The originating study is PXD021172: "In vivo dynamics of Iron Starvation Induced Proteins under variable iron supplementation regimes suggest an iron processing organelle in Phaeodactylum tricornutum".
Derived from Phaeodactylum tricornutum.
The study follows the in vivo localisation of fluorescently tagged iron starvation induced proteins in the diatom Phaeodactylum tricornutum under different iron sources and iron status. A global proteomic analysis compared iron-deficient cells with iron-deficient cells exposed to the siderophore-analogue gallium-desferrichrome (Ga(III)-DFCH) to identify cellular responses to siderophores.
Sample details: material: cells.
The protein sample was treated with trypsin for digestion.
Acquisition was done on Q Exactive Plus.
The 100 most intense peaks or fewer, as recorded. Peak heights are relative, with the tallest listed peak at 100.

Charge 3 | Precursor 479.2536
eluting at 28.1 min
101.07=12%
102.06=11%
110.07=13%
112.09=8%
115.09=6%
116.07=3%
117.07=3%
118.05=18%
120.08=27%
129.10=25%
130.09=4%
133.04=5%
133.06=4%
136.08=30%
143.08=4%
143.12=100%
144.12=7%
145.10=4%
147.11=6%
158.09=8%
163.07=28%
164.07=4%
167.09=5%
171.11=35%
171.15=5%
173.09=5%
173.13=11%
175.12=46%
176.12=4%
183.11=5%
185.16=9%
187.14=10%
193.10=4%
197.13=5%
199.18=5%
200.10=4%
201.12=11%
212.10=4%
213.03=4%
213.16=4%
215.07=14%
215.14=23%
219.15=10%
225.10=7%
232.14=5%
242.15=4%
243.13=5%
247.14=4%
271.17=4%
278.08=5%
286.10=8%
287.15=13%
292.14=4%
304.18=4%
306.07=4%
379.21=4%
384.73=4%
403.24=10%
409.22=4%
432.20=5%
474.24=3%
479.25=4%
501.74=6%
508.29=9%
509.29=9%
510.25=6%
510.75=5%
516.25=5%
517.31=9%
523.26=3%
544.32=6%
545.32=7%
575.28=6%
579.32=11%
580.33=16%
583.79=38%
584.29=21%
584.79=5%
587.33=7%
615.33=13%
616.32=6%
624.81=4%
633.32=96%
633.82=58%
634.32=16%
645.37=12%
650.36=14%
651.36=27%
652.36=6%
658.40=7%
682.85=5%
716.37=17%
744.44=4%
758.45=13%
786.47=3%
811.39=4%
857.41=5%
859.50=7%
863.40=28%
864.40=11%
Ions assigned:
175.12	y1 +R
409.22	y3 +YA
523.26	y4 +N
863.40	y7 +PDQ
432.20	y7^2+
510.25	y8^2+ +R
583.79	y9^2+ +F
633.32	y10^2+ +V
682.85	y11^2+ +V
171.11	b2 +AV
158.09	y1-NH3
501.74	y8-NH3^2+
575.28	y9-NH3^2+
624.81	y10-NH3^2+
143.12	a2
479.25	precursor^3+
219.15	int. VF-CO
247.14	int. VF
304.18	int. FR
403.24	int. VFR
516.25	int. FRPD
101.07	immonium Q
112.09	immonium R-NH3
120.08	immonium F
136.08	immonium Y
144.12	a2 iso1
176.12	y1 iso1
510.75	y8^2+ iso1
584.29	y9^2+ iso1
584.79	y9^2+ iso2
633.82	y10^2+ iso1
634.32	y10^2+ iso2
864.40	y7 iso1
Call: AVVFRPDQNYAR (0.99)
Modified residues: none
Elemental formula: C64H98N20O18
Calculated mass: 1434.7368 Da
Protein match: Branched-chain-amino-acid aminotransferase (PTTT1_LOCUS39446, A0A8J9TU29)
Protein's organism: Phaeodactylum tricornutum
Residues the ladder does not order: P6-Q8, Y10-A11
Probable second peptide in the scan: VTLQTLQR (2+), giving b2 201.12, y4 517.31, y5 645.37, y6 758.45, y7 859.50